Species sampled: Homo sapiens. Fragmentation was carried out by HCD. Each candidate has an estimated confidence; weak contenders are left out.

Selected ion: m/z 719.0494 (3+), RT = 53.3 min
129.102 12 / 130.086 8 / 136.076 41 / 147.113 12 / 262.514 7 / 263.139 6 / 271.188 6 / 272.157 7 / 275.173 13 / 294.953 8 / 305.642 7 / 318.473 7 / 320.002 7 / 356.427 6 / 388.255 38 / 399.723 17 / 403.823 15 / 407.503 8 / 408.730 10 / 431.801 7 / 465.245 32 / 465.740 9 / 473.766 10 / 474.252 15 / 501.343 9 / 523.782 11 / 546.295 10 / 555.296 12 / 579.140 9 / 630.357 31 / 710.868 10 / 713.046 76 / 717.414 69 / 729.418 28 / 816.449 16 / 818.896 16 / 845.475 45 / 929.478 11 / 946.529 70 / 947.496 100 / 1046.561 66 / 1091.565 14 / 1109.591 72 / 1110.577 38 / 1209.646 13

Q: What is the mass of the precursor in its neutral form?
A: 2154.126 Da = 3 × (m/z − 1.00728).

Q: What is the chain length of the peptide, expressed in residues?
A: The peptide is 19 residues long.

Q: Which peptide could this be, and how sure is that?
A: KETTGIVSMVYTQSEILQK, probability 0.99

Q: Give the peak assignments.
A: y1 147.11 | y2 275.17 | y3 388.26 | y4 501.34 | y6 717.41 | y7 845.48 | y8 946.53 | y8++ 473.77 | y9 1109.59 | y9++ 555.30 | b6 630.36 | b7 729.42 | b8 816.45 | b8++ 408.73 | b9 947.50 | b9++ 474.25 | b10 1046.56 | b10++ 523.78 | b11 1209.65 | y1-H2O 129.10 | y1-NH3 130.09 | y9-H2O 1091.57 | y9-H2O++ 546.30 | b8-H2O++ 399.72 | b9-H2O 929.48 | b9-H2O++ 465.25 | b9-NH3++ 465.74 | b13-H2O++ 710.87 | b15-H2O++ 818.90 | precursor-H2O+++ 713.05 | internal VY 263.14 | imm Y 136.08

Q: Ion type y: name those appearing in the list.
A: y1, y2, y3, y4, y6, y7, y8 and y9.